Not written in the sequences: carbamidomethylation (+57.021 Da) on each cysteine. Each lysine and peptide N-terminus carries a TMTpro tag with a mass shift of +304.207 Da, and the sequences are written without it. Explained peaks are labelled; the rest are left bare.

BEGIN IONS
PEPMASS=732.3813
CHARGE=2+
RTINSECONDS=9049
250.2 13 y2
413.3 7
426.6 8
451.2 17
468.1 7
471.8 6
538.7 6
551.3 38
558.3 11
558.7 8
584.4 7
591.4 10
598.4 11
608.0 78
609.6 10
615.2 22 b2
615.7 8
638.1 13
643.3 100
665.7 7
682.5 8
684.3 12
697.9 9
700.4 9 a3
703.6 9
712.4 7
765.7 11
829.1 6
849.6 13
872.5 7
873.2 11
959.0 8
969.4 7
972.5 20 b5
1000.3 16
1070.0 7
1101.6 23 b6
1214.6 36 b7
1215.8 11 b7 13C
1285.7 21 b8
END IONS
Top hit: YFLPFELAC
Assignment confidence: 99%
Elemental formula: C65[13C]7H103N11[15N]2O17S | Monoisotopic mass: 1462.7491 Da | Precursor mass error: -0.7 ppm | Intensity explained: 24% | Cleavages seen: 5 of 8 | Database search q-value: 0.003 | Observed mass: 1462.748 Da | Order not shown by the fragments: Y1-F2, L3-F5

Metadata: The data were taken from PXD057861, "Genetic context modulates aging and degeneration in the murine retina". The specimen is from Mus musculus. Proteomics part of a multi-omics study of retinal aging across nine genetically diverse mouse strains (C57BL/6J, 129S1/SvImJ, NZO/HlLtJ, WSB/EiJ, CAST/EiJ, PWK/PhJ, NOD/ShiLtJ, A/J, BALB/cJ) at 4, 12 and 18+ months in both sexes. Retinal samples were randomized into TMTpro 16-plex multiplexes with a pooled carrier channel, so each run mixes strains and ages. Recorded for this sample: material: retina; mixed conditions: nine mouse strains at 4, 12 and 18 months, both sexes, plus pooled carrier channel. Proteins were digested with trypsin. Recorded with CID fragmentation (instrument: Orbitrap Eclipse). MS2 resolution: low (0.5 m/z tolerance).